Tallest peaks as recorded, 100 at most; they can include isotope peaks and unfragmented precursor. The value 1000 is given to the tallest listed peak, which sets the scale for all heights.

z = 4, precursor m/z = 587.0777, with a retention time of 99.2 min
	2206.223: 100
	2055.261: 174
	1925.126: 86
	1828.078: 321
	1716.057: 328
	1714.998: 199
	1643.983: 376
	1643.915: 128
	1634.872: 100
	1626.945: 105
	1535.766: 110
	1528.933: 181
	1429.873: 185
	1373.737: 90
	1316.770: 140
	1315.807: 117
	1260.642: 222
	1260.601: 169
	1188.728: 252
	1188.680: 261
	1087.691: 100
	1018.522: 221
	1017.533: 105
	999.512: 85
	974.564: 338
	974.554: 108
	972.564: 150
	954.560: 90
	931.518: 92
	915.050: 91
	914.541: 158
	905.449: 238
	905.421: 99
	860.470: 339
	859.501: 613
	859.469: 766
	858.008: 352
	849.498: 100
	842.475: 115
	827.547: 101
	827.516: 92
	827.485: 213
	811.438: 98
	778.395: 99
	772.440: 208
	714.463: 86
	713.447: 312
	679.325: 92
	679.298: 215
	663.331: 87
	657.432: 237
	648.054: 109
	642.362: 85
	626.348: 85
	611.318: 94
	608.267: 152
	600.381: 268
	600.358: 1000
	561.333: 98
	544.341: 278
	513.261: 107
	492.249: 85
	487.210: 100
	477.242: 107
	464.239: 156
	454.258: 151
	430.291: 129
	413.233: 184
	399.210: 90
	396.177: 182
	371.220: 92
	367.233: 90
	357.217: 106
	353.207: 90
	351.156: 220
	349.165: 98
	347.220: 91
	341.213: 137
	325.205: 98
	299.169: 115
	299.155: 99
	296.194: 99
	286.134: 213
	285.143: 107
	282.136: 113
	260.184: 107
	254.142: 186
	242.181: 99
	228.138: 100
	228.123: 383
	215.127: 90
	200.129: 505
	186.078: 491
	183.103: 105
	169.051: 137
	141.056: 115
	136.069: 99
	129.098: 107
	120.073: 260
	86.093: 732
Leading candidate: IKEEYQNLLELISDLNGILK
ID confidence: good, 90%
PTMs: none; Calculated monoisotopic mass: 2344.2890 Da; Intensity explained: 13%; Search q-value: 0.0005; Precursor neutral mass: 2344.282 Da; Residues the ladder does not order: I1-Y5, Q6-N7, L9-E10, S13-D14, N16-K20
Peak annotations:
544.341 → y5
657.432 → y6
663.331 → b5
842.475 → y8-NH3
859.501 → y8
905.449 → b7
954.560 → y9-H2O
972.564 → y9
1018.522 → b8
1260.642 → b10
1373.737 → b11

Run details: Conditions of this sample: organism: Helicobacter pylori. Digestion of the proteins employed trypsin.